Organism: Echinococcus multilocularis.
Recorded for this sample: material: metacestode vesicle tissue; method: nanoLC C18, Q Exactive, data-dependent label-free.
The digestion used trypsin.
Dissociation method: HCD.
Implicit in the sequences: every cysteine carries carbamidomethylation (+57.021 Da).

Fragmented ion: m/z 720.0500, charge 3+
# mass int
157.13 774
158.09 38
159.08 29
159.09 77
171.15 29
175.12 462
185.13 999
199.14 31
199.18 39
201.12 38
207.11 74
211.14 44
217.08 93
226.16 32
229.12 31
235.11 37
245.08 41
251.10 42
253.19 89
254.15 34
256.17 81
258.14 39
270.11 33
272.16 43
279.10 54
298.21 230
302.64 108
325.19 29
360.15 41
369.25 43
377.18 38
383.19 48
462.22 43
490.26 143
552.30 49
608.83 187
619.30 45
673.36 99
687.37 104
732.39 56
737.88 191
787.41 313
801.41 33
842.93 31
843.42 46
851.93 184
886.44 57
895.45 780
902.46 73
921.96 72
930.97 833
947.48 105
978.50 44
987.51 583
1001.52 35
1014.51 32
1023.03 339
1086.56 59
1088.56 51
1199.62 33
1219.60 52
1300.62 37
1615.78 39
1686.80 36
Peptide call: IALASEVEEIRSQLELSDR [near certain, 99%]
Modifications: none; Chemical formula: C91H156N26O34; Monoisotopic mass: 2157.1277 Da; Intensity explained: 84%; Protein: Paramyosin (EmuJ_000763300, A0A068YCY6); Residues: 592-610; Species: Echinococcus multilocularis; Order not shown by the fragments: S12-Q13, S17-D18
Interpreted peaks: [(175.12, "y1"), (377.18, "y3"), (490.26, "y4"), (619.30, "y5"), (732.39, "y6"), (947.48, "y8"), (552.30, "y9++"), (608.83, "y10++"), (673.36, "y11++"), (737.88, "y12++"), (787.41, "y13++"), (851.93, "y14++"), (895.45, "y15++"), (930.97, "y16++"), (987.51, "y17++"), (1023.03, "y18++"), (185.13, "b2"), (298.21, "b3"), (369.25, "b4"), (158.09, "y1-NH3"), (360.15, "y3-NH3"), (843.42, "y7-NH3"), (1086.56, "y9-NH3"), (842.93, "y14-H2O++"), (886.44, "y15-H2O++"), (921.96, "y16-H2O++"), (978.50, "y17-H2O++"), (157.13, "a2"), (159.08, "int(AS)"), (201.12, "int(LS)"), (217.08, "int(SE)"), (229.12, "int(EV)"), (254.15, "int(LAS-H2O)"), (256.17, "int(ALA)"), (272.16, "int(LAS)")]
Probably co-isolated: IAYDEGWMAEHMLIMSVTNPKGEEK (4+), giving y4 462.22, y6 687.37, y7 801.41, y8 902.46, y9 1001.52, y10 1088.56, y11 1219.60